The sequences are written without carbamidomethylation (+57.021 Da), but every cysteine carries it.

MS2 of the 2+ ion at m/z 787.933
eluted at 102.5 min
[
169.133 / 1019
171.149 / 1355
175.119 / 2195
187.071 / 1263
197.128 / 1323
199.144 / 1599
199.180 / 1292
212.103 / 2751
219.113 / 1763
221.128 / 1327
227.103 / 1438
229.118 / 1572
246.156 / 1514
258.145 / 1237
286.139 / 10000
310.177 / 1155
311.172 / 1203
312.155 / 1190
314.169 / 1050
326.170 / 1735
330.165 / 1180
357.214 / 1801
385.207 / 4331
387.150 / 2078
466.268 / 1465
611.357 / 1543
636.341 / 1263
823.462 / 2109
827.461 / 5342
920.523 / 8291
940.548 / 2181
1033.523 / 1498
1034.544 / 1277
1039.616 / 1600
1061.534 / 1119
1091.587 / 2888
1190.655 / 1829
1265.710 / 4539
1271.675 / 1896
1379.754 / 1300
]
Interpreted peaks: 286.139: b3, 920.523: y8, 385.207: b4, 1091.587: y10, 212.103: internal NP, 1190.655: y11, 357.214: a4, 199.144: internal VV, 611.357: internal PPFLGV, 466.268: y4, 171.149: internal VV-CO, 187.071: b2, 258.145: a3, 310.177: y2, 314.169: internal DVV
Suggested sequence: ADVVVGNPPFLGVYK
Reliability: 0.99
Competing matches: none
PTMs: none | Explained intensity: 49% | Bonds covered: 7 of 14 | Precursor neutral mass: 1573.851 Da | Order not fixed by the main ion series: A1-D2, G6-N7, P8-L11, G12-V13, Y14-K15
Probable co-eluting peptide: VPNPEVLPLIEAER (2+), giving 175.119: y1, 197.128: b2, 311.172: b3, 827.461: y7, 940.548: y8, 1039.616: y9, 1265.710: y11, 1379.754: y12

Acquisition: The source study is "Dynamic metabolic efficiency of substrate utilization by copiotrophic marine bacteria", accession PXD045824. The study covers Alteromonas macleodii and Ruegeria pomeroyi DSS-3. Proteolytic enzyme: trypsin. Data were collected on Orbitrap Fusion.